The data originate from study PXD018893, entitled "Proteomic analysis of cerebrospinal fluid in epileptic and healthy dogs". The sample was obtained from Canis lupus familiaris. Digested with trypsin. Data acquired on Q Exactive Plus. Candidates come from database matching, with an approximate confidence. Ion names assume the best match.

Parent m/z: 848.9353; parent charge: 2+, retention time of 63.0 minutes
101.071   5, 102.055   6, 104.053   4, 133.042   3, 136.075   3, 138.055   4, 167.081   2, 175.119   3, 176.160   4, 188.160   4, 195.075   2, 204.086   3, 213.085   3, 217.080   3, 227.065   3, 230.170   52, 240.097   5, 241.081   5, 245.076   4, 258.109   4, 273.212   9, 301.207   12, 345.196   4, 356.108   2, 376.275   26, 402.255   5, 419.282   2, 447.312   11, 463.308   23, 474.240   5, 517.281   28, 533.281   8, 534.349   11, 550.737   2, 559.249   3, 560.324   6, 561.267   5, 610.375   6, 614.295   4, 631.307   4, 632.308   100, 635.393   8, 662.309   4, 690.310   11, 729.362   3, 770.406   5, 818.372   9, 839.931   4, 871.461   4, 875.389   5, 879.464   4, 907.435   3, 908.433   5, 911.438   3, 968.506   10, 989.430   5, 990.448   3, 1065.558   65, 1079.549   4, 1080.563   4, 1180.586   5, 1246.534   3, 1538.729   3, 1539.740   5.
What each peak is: b4 632.308 | y7 1065.558 | tag ion 230.170 | b3 517.281 | y1 376.275 | b1 301.207 | y2 447.312 | y6 968.506 | a1 273.212 | y7^2 533.281 | y3 610.375 | y8 1180.586 | y4 770.406 | b2 402.255 | precursor-H2O^2 839.931 | b4-H2O 614.295 | y5 871.461 | Y immonium 136.075 | int TD 217.080 | b5 729.362 | C(cam) immonium 133.042 | int DP 213.085
Peptide call: [TMT6plex]-ATDDPPTC[Carbamidomethyl]YAK[TMT6plex]
Chance of being right: 0.99
PTMs: a TMT 6/10/11-plex tag on the N-terminus, carbamidomethylation on C8 and a TMT 6/10/11-plex tag on K11; Monoisotopic mass: 1695.8544 Da; Matched intensity: 64%; Bond coverage: 10 of 10; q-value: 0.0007; Protein: Albumin (ALB, P49822)